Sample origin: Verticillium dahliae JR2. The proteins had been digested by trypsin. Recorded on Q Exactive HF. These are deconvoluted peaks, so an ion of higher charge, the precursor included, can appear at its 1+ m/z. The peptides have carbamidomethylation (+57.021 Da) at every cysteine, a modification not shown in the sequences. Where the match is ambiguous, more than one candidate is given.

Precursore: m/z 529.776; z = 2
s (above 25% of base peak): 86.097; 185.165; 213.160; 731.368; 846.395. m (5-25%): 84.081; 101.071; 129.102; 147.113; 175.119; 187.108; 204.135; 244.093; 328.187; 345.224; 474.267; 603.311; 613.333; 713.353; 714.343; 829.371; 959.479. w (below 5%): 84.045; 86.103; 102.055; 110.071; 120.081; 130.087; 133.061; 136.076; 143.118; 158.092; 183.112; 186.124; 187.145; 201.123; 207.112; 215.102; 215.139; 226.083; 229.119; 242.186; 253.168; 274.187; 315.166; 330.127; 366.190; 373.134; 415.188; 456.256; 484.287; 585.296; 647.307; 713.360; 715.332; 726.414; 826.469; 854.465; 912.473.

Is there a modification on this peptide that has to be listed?
Modifications to report: none.

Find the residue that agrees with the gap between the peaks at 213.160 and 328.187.
The separation is 115.027, consistent with aspartate (D) at residue mass 115.027.

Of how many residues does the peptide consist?
The peptide has 9 residues.

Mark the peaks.
175.119 (y1 +R), 274.187 (y2 +V), 345.224 (y3 +A), 474.267 (y4 +E), 603.311 (y5 +E), 731.368 (y6 +Q), 366.190 (y6 2+), 846.395 (y7 +D), 959.479 (y8 +L), 213.160 (b2 +VL), 328.187 (b3 +D), 158.092 (y1-NH3), 456.256 (y4-H2O), 713.360 (y6-H2O), 829.371 (y7-NH3), 415.188 (y7-NH3 2+), 185.165 (a2), 201.123 (LD-CO internal), 229.119 (LD internal), 244.093 (DQ internal), 330.127 (EEA internal), 373.134 (DQE internal), 84.045 (imm(E-H2O)), 86.097 (imm(L/I)), 101.071 (imm(Q)), 102.055 (imm(E))

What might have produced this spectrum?
VLDQEEAVR
Posterior probability: 0.99

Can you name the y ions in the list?
y1, y2, y3, y4, y5, y6, y7 and y8.

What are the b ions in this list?
b2 and b3.

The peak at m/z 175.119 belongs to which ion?
The ion y1 gives the peak at m/z 175.119; it corresponds to the last residue (R), charge 1+.